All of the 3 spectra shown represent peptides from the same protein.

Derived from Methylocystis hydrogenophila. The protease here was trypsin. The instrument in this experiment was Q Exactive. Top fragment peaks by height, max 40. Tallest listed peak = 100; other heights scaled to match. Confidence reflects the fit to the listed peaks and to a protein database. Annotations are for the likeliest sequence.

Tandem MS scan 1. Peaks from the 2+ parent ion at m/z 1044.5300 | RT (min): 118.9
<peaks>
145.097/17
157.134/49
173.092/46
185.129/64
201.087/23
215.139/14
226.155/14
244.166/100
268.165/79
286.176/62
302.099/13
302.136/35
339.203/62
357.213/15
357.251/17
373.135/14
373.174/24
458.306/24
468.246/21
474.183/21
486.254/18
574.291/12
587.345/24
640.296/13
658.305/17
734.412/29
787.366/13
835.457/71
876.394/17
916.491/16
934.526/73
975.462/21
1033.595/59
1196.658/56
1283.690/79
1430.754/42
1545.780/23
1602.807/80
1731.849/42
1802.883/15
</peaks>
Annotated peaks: 145.097 is int. TA-CO; 157.134 is a2; 173.092 is int. TA; 185.129 is b2; 201.087 is int. AE; 215.139 is int. LT; 226.155 is y2-H2O; 244.166 is y2; 268.165 is b3-H2O; 286.176 is b3; 302.099 is int. EGD; 302.136 is int. TAE; 339.203 is b4-H2O; 357.213 is b4; 357.251 is y3; 373.135 is int. AEGD; 468.246 is b5-H2O; 486.254 is b5; 587.345 is y5; 640.296 is b7-H2O; 658.305 is b7; 734.412 is y6; 787.366 is b8-H2O; 835.457 is y7; 934.526 is y8; 1033.595 is y9; 1196.658 is y10; 1283.690 is y11; 1430.754 is y12; 1545.780 is y13; 1602.807 is y14; 1731.849 is y15; 1802.883 is y16
Shortlist:
1. ALTAEGDFSYVVTFETLPK (prob. 99%)

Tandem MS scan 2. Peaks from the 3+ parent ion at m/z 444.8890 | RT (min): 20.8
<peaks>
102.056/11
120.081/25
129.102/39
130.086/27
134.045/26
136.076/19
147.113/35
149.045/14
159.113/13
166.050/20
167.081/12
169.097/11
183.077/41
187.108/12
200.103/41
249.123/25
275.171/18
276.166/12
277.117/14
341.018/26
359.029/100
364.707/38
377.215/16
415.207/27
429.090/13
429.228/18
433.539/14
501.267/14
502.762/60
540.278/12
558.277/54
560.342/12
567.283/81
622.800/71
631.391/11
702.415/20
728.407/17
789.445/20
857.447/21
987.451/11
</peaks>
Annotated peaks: 102.056 is imm(E); 120.081 is imm(F); 129.102 is y1-H2O; 130.086 is y1-NH3; 147.113 is y1; 183.077 is b2-NH3; 200.103 is b2; 249.123 is int. EF-CO; 275.171 is y3; 277.117 is int. EF; 364.707 is y7++; 429.228 is y8++; 501.267 is y5; 502.762 is y9++; 558.277 is y10-H2O++; 567.283 is y10++; 622.800 is y11-NH3++; 728.407 is y7; 857.447 is y8
Shortlist:
1. AQEFEARPEGAK (prob. 99%)

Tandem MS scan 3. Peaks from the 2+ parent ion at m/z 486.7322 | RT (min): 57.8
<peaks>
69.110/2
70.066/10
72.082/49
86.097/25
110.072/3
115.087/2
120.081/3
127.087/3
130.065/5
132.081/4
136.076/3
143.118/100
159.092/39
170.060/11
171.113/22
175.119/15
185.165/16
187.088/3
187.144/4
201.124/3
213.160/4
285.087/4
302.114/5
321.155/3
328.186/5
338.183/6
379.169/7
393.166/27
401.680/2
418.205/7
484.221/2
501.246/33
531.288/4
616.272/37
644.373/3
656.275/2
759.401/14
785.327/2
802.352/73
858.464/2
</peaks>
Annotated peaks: 72.082 is imm(V); 136.076 is imm(Y); 143.118 is a2; 159.092 is imm(W); 171.113 is b2; 175.119 is y1; 302.114 is int. WD; 321.155 is y2-NH3; 338.183 is y2; 393.166 is y5-NH3++; 401.680 is y5++; 484.221 is y3-NH3; 501.246 is y3; 616.272 is y4; 785.327 is y5-NH3; 802.352 is y5
Shortlist:
1. AVWDYYR (prob. 99%)

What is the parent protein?
Trigger factor (tig, A0A3G8M2I2, Methylocystis rosea).

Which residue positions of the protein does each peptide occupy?
ALTAEGDFSYVVTFETLPK (104-122), AQEFEARPEGAK (156-167), AVWDYYR (398-404).

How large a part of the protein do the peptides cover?
Sequence coverage: 38/448 residues, 8%.